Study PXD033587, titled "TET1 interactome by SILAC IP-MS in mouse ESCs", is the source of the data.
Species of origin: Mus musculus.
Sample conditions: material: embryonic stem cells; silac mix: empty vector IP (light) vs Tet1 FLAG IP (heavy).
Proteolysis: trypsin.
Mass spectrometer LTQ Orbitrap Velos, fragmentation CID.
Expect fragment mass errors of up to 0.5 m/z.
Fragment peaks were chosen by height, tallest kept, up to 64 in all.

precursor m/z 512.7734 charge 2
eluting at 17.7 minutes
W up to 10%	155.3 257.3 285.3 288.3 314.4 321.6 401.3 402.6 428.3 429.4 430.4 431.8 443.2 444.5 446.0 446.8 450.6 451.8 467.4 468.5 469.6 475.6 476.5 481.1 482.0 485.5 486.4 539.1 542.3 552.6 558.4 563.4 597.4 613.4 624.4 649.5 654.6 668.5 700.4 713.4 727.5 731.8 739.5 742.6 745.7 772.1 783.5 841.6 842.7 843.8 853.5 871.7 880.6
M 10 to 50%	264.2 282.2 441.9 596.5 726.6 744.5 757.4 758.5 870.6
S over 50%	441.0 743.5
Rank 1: SGHFEQAIK(+8.01) (prob. 0.99)
Modifications: a heavy SILAC label on K9; Elemental formula: C39[13C]6H69N11[15N]2O14; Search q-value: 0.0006; Protein match: Spectrin beta chain, non-erythrocytic 1 (Sptbn1, Q62261); Residues: 691-699; Taxon: Mus musculus
Ions assigned:
- y7++, 441.0
- y6+, 743.5
- y6+ M+1, 744.5
- b8+, 870.6
- b7+, 757.4
- y5+, 596.5
- b3-H2O+, 264.2
- b3+, 282.2
- y6-NH3+, 726.6
- b8+ M+1, 871.7
- b4+, 429.4
- y4+, 467.4
- y1+, 155.3
- y5+ M+1, 597.4
- a4+, 401.3
- b5+, 558.4
- y7+, 880.6
- b7-H2O+, 739.5
- b8-NH3+, 853.5